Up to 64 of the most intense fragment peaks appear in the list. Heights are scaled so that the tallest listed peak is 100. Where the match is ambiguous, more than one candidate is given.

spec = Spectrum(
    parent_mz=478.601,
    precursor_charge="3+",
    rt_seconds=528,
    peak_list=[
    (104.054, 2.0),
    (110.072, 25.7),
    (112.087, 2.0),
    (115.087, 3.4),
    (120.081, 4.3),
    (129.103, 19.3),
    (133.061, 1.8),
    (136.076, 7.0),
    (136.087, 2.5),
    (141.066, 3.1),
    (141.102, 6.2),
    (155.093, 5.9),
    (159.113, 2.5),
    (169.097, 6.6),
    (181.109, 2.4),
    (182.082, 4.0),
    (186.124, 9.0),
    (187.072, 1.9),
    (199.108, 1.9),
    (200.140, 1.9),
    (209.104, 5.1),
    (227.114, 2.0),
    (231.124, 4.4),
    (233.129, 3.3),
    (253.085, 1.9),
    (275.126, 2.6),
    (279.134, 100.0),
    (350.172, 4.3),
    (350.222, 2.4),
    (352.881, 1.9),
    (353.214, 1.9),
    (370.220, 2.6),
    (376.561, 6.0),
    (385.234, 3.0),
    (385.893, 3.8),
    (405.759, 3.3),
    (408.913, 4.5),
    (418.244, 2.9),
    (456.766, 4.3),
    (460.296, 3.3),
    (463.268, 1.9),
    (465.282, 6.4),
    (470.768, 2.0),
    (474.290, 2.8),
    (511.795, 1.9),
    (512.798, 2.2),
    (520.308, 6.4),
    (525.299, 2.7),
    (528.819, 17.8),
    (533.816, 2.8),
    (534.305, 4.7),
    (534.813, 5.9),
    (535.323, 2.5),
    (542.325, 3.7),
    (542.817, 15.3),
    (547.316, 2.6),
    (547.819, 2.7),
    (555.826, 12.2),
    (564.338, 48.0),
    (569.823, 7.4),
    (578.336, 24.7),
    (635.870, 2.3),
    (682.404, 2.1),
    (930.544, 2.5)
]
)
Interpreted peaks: 110.072 [Imm-H], 112.087 [Imm-R-NH3], 136.076 [Imm-Y], 141.102 [int AP-CO], 169.097 [int AP], 181.109 [int HA-CO], 182.082 [y1], 186.124 [a2], 209.104 [int HA], 275.126 [int HH], 279.134 [y2], 350.172 [y3], 370.220 [b3], 405.759 [b7 2+], 465.282 [b8-H2O 2+], 474.290 [b8 2+], 533.816 [b9-H2O 2+], 534.305 [b9-NH3 2+], 542.817 [b9 2+], 569.823 [b10-NH3 2+], 578.336 [b10 2+], 930.544 [b8-NH3]
Candidate sequences: {"NVRVGRKHHAPY": 0.99}
Theoretical neutral mass: 1432.7800 Da; Share of listed intensity explained: 54%; Cleavages seen: 6 of 11; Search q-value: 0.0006; Residues the ladder does not order: N1-R3, V4-K7

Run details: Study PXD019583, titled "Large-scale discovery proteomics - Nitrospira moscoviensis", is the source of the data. Organism of origin: Nitrospira moscoviensis. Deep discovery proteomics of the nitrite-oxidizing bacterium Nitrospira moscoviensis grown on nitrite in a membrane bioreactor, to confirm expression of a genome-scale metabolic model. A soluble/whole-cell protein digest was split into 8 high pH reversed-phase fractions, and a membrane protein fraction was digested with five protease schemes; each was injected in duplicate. Conditions of this sample: strain: M-1; genome: NZ_CP011801.1; material: cells; medium: NOB mineral salts medium with nitrite; setting: membrane bioreactor, steady state; extract: membrane protein fraction (DDM solubilised). The proteins were cleaved with chymotrypsin. The mass spectrometer used for acquisition was Q Exactive.